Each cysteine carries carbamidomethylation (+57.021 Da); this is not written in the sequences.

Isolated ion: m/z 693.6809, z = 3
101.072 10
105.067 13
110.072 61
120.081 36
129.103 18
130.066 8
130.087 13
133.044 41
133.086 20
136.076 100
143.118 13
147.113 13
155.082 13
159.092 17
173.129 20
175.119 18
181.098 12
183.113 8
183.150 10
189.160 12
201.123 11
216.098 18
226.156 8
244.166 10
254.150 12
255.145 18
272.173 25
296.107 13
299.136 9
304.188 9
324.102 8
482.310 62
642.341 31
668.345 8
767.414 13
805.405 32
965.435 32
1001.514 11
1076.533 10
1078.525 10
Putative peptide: GPVLGPM(+15.99)VYAICYCPLPR
Conf.: 99%
PTMs: oxidation on M7
Monoisotopic mass: 2078.0151 Da
Precursor mass error: +2.8 ppm
Protein: Ribonuclease H2 subunit A (RNASEH2A, O75792)
Location: 39-56
Species: Homo sapiens
Neutral mass: 2078.021 Da
Marked peaks:
101.072 10 ?
105.067 13 ?
110.072 61 ?
120.081 36 ?
129.103 18 ?
130.066 8 ?
130.087 13 ?
133.044 41 imm C(cam)
133.086 20 ?
136.076 100 imm Y
143.118 13 ?
147.113 13 ?
155.082 13 b2
159.092 17 ?
173.129 20 ?
175.119 18 y1
181.098 12 ?
183.113 8 ?
183.150 10 ?
189.160 12 ?
201.123 11 ?
216.098 18 ?
226.156 8 a3
244.166 10 ?
254.150 12 b3
255.145 18 y2-NH3
272.173 25 y2
296.107 13 int CY-CO
299.136 9 ?
304.188 9 ?
324.102 8 int CY
482.310 62 y4
642.341 31 y5
668.345 8 b7
767.414 13 b8
805.405 32 y6
965.435 32 y7
1001.514 11 b10
1076.533 10 ?
1078.525 10 y8

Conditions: The sample derives from Homo sapiens. The study develops a data-independent acquisition workflow for antibody-enriched diGly (ubiquitin remnant) peptides and applies it to TNF signaling and the circadian ubiquitinome in human cell lines. Sample conditions: strain: U2OS; material: cells; treatment: MG132 (proteasome inhibitor); dose: 10 µM; time: 4 h; medium: DMEM with 10% fetal bovine serum; extract: diGly (K-ε-GG) antibody enrichment; fraction: pool P1. Proteolytic enzyme: trypsin. Spectra from Q Exactive, fragmentation method HCD.